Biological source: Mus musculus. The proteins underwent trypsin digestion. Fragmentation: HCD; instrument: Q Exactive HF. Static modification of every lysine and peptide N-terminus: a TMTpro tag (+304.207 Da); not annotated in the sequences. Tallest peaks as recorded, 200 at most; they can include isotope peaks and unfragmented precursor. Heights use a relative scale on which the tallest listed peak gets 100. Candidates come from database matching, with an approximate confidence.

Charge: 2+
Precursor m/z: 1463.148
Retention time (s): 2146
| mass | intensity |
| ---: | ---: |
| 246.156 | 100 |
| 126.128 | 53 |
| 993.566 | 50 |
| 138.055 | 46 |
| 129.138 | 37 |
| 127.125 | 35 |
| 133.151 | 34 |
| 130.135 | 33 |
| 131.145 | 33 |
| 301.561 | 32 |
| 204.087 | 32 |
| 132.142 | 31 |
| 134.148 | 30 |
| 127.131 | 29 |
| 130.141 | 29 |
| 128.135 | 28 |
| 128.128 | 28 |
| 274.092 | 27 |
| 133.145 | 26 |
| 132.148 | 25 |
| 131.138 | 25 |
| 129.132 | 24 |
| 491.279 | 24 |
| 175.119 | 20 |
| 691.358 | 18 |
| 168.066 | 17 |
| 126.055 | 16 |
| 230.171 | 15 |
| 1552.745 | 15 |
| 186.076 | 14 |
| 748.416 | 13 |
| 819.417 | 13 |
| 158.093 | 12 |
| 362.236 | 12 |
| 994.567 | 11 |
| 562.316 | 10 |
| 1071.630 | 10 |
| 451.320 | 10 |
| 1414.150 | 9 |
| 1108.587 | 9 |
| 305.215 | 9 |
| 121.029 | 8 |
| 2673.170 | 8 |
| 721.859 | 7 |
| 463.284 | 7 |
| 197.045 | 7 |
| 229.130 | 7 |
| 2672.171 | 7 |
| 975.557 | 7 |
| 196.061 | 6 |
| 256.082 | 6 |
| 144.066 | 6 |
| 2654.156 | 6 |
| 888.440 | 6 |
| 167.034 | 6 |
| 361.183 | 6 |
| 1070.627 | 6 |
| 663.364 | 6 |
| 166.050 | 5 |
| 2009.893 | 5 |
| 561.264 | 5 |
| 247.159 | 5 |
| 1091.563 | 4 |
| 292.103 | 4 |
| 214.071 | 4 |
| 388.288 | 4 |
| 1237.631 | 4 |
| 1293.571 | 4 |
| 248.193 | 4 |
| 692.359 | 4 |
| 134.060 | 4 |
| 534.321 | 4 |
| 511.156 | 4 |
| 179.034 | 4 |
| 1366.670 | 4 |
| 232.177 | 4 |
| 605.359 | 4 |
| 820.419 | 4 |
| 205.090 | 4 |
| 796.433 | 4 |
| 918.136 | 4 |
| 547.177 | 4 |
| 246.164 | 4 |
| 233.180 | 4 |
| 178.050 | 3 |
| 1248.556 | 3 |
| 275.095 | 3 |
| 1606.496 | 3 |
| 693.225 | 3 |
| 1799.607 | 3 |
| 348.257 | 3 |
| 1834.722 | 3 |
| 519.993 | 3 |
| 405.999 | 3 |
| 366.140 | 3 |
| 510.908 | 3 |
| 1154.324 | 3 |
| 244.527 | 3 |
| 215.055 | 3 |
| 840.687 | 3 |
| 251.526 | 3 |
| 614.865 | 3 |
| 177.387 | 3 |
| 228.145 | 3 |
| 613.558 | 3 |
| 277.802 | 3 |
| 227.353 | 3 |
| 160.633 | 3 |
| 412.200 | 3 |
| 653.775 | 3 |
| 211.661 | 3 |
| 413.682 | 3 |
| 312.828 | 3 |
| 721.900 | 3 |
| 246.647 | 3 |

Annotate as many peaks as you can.
y1 (175.119); y2 (246.156); y3 (361.183); y5 (561.264); y6 (993.566); y7 (1108.587); y8 (1237.631); y9 (1366.670); y11 (1552.745); b1 (362.236); b2 (491.279); b3 (562.316); b4 (691.358); b5 (819.417); y1-NH3 (158.093); y2-H2O (228.145); y2-NH3 (229.130); y6-H2O (975.557); y7-NH3 (1091.563); b6-H3PO4 (888.440); a2 (463.284); a3 (534.321); a4 (663.364); precursor-H3PO4++ (1414.150); internal EDKA (748.416); cleaved tag (305.215); reporter ion (126.128); reporter ion (127.125); reporter ion (127.131); reporter ion (128.128); reporter ion (128.135); reporter ion (129.132); reporter ion (129.138); reporter ion (130.135); reporter ion (130.141); reporter ion (131.138); reporter ion (131.145); reporter ion (132.142); reporter ion (132.148); reporter ion (133.145); reporter ion (133.151); reporter ion (134.148); y2 isotope (247.159); b4 isotope (692.359); b5 isotope (820.419); y6 isotope (994.567)

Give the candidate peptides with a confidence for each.
GEAEQS(ph)EEEGEEEDKAEDAR, 99%

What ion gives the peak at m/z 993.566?
The peak at m/z 993.566 comes from y6, that is, the last 6 residues (KAEDAR), charge 1+.

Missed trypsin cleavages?
1 in total, after K15.

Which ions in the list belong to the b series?
b1, b2, b3, b4 and b5.